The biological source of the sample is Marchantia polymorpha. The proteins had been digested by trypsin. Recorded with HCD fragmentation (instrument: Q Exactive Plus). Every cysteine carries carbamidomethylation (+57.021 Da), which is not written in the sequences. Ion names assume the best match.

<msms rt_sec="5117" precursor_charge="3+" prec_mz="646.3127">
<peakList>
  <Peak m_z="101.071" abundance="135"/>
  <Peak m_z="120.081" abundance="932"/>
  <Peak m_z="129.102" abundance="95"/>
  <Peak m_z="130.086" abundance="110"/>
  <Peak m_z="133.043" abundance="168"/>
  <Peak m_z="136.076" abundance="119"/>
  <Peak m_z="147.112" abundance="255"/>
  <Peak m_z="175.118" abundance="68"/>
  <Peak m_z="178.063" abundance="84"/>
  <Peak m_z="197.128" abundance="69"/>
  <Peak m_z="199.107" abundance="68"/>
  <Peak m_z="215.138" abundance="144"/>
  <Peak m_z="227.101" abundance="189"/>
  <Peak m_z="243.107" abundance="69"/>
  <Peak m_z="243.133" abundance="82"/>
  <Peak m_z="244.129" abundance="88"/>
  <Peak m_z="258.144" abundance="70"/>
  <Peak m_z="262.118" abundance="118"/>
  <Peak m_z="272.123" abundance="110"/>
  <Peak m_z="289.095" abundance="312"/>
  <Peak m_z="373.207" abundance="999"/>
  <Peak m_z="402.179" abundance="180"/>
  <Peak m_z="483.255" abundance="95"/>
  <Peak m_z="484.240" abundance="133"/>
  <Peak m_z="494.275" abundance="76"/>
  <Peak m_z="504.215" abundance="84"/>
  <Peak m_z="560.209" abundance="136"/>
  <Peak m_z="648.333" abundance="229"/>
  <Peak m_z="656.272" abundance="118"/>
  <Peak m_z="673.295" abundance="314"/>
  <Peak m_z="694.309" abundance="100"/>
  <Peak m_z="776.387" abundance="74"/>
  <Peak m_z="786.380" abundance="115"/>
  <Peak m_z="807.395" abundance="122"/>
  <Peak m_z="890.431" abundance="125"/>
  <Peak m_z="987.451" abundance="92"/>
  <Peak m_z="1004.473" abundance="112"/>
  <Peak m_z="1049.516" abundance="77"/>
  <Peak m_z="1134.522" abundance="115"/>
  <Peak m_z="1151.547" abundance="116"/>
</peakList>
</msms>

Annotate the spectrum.
147.112 -> y1; 373.207 -> y3; 648.333 -> y5; 776.387 -> y6; 890.431 -> y7; 1004.473 -> y8; 1151.547 -> y9; 272.123 -> b3; 560.209 -> b5; 673.295 -> b6; 786.380 -> b7; 129.102 -> y1-H2O; 130.086 -> y1-NH3; 258.144 -> y2-H2O; 483.255 -> y4-H2O; 484.240 -> y4-NH3; 987.451 -> y8-NH3; 1134.522 -> y9-NH3; 656.272 -> b6-NH3; 244.129 -> a3; 199.107 -> internal-PE-CO; 227.101 -> internal-PE; 243.107 -> internal-NQ; 262.118 -> internal-FN; 289.095 -> internal-CQ; 402.179 -> internal-CQL; 504.215 -> internal-FNNQ; 101.071 -> immonium Q; 120.081 -> immonium F; 133.043 -> immonium C(cam)

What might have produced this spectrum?
N[Deamidated]GVCQLIFNNQFQPEK - fairly confident, 95%

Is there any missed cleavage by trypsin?
No site was missed.

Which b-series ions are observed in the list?
b3, b5, b6 and b7.

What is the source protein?
thioredoxin-dependent peroxiredoxin (AXG93_4368s2330, A0A176VZF9), residues 189 to 204.